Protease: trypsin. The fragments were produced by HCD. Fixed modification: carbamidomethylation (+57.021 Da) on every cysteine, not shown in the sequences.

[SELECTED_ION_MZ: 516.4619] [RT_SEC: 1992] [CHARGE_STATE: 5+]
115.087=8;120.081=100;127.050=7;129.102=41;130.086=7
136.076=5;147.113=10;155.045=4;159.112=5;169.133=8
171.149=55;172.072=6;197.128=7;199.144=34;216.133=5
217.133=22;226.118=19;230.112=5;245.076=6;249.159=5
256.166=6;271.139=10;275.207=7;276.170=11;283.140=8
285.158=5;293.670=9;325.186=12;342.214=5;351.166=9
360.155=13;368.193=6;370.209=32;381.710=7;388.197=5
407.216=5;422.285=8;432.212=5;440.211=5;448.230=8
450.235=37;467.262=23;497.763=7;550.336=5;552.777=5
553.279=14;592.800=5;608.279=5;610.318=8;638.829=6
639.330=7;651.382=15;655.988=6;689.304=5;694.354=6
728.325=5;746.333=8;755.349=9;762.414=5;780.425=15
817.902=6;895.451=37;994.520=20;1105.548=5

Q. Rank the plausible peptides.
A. VVGNPFDSKTEQGPQVDETQFKK, 99%

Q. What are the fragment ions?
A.
  147.113 y1
  275.207 y2
  550.336 y4
  651.382 y5
  780.425 y6
  895.451 y7
  448.230 y7(2+)
  994.520 y8
  497.763 y8(2+)
  610.318 y10(2+)
  407.216 y10(3+)
  638.829 y11(2+)
  817.902 y14(2+)
  199.144 b2
  256.166 b3
  370.209 b4
  467.262 b5
  129.102 y1-H2O
  130.086 y1-NH3
  762.414 y6-H2O
  381.710 y6-H2O(2+)
  1105.548 y9-NH3
  553.279 y9-NH3(2+)
  450.235 b5-NH3
  171.149 a2
  342.214 a4
  172.072 internal-GN
  216.133 internal-SK
  226.118 internal-PQ
  230.112 internal-TQ
  245.076 internal-DE
  271.139 internal-VGN
  276.170 internal-FK
  283.140 internal-QGP
  325.186 internal-PQV
  360.155 internal-PFD
  368.193 internal-VGNP
  440.211 internal-PQVD
  120.081 F immonium
  639.330 y11(2+)+i